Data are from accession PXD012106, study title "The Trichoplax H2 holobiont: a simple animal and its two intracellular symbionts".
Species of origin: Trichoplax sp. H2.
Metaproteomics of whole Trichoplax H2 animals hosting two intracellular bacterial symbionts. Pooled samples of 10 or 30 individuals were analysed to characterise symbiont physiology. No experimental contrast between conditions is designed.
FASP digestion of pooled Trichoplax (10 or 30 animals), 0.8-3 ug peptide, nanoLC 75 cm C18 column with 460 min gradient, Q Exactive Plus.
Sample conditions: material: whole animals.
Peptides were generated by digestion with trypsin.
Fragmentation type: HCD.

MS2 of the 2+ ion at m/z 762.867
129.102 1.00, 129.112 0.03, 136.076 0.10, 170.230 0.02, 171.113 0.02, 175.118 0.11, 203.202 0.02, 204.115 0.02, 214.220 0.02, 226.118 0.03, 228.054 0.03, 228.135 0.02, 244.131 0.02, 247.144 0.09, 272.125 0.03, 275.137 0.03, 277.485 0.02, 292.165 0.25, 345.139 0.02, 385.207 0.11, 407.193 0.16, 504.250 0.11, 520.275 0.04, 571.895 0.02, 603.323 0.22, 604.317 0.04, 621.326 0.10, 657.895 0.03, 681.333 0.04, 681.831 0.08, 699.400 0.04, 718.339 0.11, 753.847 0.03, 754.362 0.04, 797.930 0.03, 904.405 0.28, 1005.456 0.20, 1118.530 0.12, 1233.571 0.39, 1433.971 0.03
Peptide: YKDLTGEDVSGANR
Confidence: 0.99
Monoisotopic mass: 1523.7216 Da; Explained intensity: 57%; Source protein: Glutamyl-tRNA synthetase (TRIADDRAFT_54976, B3RQG2); Position in protein: 775-788; Residues the ladder does not order: G6-E7, S10-N13
Interpreted peaks: 1233.571: y12 | 904.405: y9 | 292.165: b2 | 603.323: y6 | 1005.456: y10 | 407.193: b3 | 1118.530: y11 | 175.118: y1 | 504.250: y5 | 718.339: y7 | 136.076: Imm-Y | 621.326: b5 | 520.275: b4 | 754.362: p-NH3^2 | 681.333: y13^2 | 129.112: Imm-R | 275.137: b2-NH3